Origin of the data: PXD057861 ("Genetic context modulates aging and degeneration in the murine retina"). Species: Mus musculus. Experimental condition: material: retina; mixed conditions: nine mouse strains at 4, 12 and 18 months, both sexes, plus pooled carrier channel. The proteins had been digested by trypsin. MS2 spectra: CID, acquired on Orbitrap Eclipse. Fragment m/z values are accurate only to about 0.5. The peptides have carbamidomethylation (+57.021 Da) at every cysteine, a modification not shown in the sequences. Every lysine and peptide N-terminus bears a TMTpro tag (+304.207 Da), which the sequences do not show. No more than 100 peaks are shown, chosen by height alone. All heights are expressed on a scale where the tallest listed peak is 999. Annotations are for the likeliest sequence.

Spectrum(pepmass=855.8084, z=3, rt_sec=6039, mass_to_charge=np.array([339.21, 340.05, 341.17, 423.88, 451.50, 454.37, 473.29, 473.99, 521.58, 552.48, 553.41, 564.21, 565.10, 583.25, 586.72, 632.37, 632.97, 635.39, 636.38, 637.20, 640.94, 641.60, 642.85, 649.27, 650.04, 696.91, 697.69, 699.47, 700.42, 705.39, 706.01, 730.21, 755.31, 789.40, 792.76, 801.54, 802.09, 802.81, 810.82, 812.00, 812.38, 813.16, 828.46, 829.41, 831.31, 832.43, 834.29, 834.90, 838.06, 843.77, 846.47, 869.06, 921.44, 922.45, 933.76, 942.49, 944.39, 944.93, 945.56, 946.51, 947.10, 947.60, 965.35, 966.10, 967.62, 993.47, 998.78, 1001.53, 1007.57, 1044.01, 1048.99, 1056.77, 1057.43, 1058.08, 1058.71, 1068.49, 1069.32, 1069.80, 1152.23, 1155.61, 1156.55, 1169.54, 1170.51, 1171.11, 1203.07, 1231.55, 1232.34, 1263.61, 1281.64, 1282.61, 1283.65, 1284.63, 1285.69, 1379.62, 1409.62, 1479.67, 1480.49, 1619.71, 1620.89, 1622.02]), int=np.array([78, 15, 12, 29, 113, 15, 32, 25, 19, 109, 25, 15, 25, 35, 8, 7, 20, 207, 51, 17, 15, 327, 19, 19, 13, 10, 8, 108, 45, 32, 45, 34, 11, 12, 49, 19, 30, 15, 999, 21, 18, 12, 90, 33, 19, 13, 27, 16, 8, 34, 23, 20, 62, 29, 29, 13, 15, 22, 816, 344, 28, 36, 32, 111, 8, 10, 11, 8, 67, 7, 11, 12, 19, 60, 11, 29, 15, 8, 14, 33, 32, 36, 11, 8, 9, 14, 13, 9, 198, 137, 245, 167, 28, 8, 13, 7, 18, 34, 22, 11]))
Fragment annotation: 451.50 is y1; 552.48 is y2; 553.41 is y2+i; 635.39 is b4; 636.38 is b4+i; 641.60 is y8^2; 699.47 is y3; 700.42 is y3+i; 706.01 is y9^2; 802.09 is y11-18^2; 810.82 is y11^2; 828.46 is y4; 829.41 is y4+i; 846.47 is b7; 945.56 is b8; 946.51 is b8+i; 966.10 is y15^2; 1007.57 is b17^2; 1058.08 is b18^2; 1155.61 is b10; 1281.64 is y8; 1282.61 is y8+i
Candidates, best first:
- TSAAPGGVPLQ(deam)PQDLEFTK 70%
- TSAAPGGVPLQPQ(deam)DLEFTK 15%
The site of the modification is ambiguous.
Protein: Cytochrome b-c1 complex subunit 2, mitochondrial (Uqcrc2, Q9DB77)
Location: 24-42
Observed mass: 2564.403 Da